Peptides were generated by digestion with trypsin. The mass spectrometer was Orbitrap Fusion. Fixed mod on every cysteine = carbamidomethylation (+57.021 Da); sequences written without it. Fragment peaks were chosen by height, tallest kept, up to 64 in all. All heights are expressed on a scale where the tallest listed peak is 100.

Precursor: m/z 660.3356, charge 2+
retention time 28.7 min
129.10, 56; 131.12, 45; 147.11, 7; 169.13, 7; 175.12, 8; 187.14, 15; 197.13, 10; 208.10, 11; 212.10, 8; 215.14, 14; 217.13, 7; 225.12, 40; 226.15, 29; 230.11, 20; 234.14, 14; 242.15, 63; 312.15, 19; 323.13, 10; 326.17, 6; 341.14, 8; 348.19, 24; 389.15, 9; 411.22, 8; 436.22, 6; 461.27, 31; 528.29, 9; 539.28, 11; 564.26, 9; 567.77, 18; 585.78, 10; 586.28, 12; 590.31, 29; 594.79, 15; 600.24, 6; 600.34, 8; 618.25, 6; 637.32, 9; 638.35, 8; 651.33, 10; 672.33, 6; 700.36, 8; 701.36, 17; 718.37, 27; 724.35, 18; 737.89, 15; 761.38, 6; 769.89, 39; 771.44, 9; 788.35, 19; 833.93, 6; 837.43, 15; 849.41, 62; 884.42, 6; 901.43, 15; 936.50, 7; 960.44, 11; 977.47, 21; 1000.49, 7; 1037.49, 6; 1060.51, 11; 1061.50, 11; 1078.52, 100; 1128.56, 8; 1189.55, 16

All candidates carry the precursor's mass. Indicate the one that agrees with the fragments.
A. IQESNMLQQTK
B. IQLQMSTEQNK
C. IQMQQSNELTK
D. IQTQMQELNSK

The peptide is IQTQMQELNSK (D). b and y ions with a match: 3 for A, 4 for B, 3 for C and 10 for D.

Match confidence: 99%
Annotated peaks: 129.10 = y1-18, 147.11 = y1, 212.10 = int. QT-18, 225.12 = b2-17, 230.11 = int. QT, 234.14 = y2, 242.15 = b2, 326.17 = b3-17, 348.19 = y3, 389.15 = int. MQE, 461.27 = y4, 590.31 = y5, 594.79 = y10-18^2, 651.33 = parent-18^2, 700.36 = y6-18, 718.37 = y6, 849.41 = y7, 960.44 = y8-17, 977.47 = y8, 1060.51 = y9-18, 1061.50 = y9-17, 1078.52 = y9, 1189.55 = y10-17